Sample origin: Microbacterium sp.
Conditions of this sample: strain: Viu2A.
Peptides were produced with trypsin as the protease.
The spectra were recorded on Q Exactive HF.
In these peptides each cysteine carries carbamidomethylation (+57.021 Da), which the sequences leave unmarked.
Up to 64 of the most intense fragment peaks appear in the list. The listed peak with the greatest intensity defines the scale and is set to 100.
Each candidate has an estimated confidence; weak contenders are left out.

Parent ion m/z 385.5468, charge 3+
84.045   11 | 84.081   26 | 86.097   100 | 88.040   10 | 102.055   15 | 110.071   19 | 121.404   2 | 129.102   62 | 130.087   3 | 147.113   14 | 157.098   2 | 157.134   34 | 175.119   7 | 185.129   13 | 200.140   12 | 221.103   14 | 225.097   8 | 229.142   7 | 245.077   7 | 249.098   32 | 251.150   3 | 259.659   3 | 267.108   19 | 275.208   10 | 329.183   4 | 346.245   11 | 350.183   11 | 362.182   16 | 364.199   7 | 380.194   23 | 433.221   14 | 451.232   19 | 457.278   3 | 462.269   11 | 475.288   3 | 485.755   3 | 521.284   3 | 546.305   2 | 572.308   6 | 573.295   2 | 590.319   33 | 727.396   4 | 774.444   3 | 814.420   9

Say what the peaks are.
{"175.119": "y1 +R", "462.269": "y4 +TVS", "590.319": "y5 +Q", "727.396": "y6 +H", "364.199": "y6++", "814.420": "y7 +S", "485.755": "y9++ +GV", "521.284": "y10++ +A", "185.129": "b2 +LA", "572.308": "y5-H2O", "573.295": "y5-NH3", "157.134": "a2", "129.102": "int(GV-CO)", "157.098": "int(GV)", "225.097": "int(SH)", "329.183": "int(QTV)", "84.045": "imm(Q-NH3)", "86.097": "imm(L/I)", "110.071": "imm(H)"}

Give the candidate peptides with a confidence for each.
LAGVSHQTVSR (prob. 95%)
Apparently also in the isolation window: EHLAIDEAKK, 3+, precursor 385.21. Ions: y1 147.113, b2 267.108, y2 275.208, y3 346.245, b3 380.194, b4 451.232, y4 475.288, y7 774.444